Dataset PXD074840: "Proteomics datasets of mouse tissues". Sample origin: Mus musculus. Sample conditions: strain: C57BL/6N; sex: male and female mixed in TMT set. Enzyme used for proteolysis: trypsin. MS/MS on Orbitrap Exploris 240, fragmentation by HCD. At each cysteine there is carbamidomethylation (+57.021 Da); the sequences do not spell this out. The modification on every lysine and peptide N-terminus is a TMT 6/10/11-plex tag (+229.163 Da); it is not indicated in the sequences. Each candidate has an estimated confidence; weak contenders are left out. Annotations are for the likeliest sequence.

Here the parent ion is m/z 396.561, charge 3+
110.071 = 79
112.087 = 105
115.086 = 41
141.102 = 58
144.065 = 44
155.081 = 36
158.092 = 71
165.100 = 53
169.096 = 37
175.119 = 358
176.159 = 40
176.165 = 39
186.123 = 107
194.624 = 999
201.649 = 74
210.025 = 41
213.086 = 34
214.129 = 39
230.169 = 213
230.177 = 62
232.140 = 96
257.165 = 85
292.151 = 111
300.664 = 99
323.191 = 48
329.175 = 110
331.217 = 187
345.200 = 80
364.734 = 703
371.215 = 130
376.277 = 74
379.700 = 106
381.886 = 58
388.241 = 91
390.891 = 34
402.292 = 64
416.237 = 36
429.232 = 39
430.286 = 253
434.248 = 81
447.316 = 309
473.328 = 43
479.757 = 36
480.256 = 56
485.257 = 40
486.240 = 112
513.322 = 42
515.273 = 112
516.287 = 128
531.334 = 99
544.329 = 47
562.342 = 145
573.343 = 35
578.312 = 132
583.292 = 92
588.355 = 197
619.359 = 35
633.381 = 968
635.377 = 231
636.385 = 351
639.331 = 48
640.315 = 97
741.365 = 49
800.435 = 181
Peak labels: 175.119 y1 +R, 388.241 y3 +GR, 194.624 y3++, 300.664 y5++ +PD, 329.175 y6++ +G, 379.700 y7++ +T, 429.232 y8++ +V, 331.217 b1 +T, 430.286 b2 +V, 531.334 b3 +T, 588.355 b4 +G, 800.435 b6 +PD, 158.092 y1-NH3, 371.215 y3-NH3, 485.257 y4-H2O, 486.240 y4-NH3, 583.292 y5-NH3, 292.151 y5-NH3++, 639.331 y6-H2O, 640.315 y6-NH3, 741.365 y7-NH3, 513.322 b3-H2O, 402.292 a2, 155.081 int(GP), 213.086 int(PD), 214.129 int(GR), 112.087 immonium R-NH3, 230.169 whole tag
Shortlist:
1) TVTGPDGRR (secure, 99%)
Elemental formula: C46[13C]4H87N16[15N]O16
Monoisotopic mass: 1186.6621 Da
Matched intensity: 47%
Bond coverage: 6 of 8
Neutral mass: 1186.661 Da
Stretches of unproven order: P5-D6, G7-R8